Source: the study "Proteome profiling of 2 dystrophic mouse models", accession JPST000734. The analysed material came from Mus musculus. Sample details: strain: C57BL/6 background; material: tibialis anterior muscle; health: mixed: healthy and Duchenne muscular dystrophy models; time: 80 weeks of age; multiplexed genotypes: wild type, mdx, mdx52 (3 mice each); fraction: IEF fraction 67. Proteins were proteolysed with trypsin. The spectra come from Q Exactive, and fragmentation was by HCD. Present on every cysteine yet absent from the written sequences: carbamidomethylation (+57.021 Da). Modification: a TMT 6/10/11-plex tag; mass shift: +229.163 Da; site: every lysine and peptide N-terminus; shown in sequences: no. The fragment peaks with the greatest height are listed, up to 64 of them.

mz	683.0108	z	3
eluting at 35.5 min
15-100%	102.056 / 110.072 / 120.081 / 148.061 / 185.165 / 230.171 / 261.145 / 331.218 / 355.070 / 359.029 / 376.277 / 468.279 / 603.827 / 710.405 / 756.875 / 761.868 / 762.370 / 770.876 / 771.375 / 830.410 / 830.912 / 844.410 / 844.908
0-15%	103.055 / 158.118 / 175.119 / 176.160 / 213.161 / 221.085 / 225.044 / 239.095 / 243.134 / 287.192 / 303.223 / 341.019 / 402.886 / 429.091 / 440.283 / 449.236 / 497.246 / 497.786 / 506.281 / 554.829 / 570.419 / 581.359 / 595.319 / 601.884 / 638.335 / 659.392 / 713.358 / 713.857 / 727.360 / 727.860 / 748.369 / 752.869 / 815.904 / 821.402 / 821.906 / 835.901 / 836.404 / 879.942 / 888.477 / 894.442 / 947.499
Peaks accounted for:
ion	m/z
y1 +E	148.06
y2 +I	261.15
b1 +T	331.22
b2 +H	468.28
b3 +I	581.36
b4 +E	710.41
b6++ +QR	497.79
b8++ +PD	603.83
b10++ +CS	727.36
b11++ +S	770.88
b12++ +F	844.41
y2-H2O	243.13
b8-NH3++	595.32
b11-H2O++	761.87
b12-NH3++	835.90
a1	303.22
a2	440.28
internal VI-CO	185.17
internal VI	213.16
internal QRPD	497.25
immonium E	102.06
immonium H	110.07
immonium F	120.08
intact tag	230.17
b10++ iso1	727.86
b11-H2O++ iso1	762.37
b12++ iso1	844.91
Peptide candidates:
#1 THIEQRPDCSSFVIE (0.99)
Precursor error: +3.0 ppm | Matched intensity: 62% | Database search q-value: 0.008 | Source protein: Myosin-binding protein C, fast-type (Mybpc2, Q5XKE0) | Order not shown by the fragments: Q5-R6, P7-D8, C9-S10